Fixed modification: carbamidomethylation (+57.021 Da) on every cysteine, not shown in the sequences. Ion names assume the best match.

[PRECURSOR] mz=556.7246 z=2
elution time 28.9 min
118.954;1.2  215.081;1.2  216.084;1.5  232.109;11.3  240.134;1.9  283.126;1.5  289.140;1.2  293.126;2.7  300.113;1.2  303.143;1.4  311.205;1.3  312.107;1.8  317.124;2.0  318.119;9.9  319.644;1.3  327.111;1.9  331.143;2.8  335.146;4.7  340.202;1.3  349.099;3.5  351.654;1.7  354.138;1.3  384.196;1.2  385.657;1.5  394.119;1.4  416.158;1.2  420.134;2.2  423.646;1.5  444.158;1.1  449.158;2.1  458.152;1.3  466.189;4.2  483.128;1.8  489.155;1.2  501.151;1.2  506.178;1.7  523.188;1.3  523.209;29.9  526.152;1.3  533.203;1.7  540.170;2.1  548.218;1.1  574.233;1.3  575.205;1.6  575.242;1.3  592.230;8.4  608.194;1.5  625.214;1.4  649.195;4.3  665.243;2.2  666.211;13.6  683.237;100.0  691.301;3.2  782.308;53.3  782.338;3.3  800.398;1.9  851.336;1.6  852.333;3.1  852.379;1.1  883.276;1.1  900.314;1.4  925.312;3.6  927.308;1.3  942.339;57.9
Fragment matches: 335.146 [y2 +CR], 466.189 [y3 +M], 523.209 [y4 +G], 683.237 [y5 +C], 782.308 [y6 +V], 942.339 [y7 +C], 331.143 [b3 +GIC], 318.119 [y2-NH3], 449.158 [y3-NH3], 506.178 [y4-NH3], 666.211 [y5-NH3], 925.312 [y7-NH3], 303.143 [a3], 548.218 [prec-NH3^2+], 317.124 [internal VCG], 349.099 [internal CGM], 420.134 [internal CVC]
Leading candidate: GICVCGMCR (99%)
Theoretical neutral mass: 1111.4395 Da
Matched intensity: 76%
Bond coverage: 6 of 8
Protein match: Integrin beta (LOC113045364, A0A6P6JQF9)
Position in protein: 601-609
Neutral mass: 1111.435 Da
Order taken from the database: G1-I2, C8-R9

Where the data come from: Protease: trypsin. The instrument was timsTOF Pro.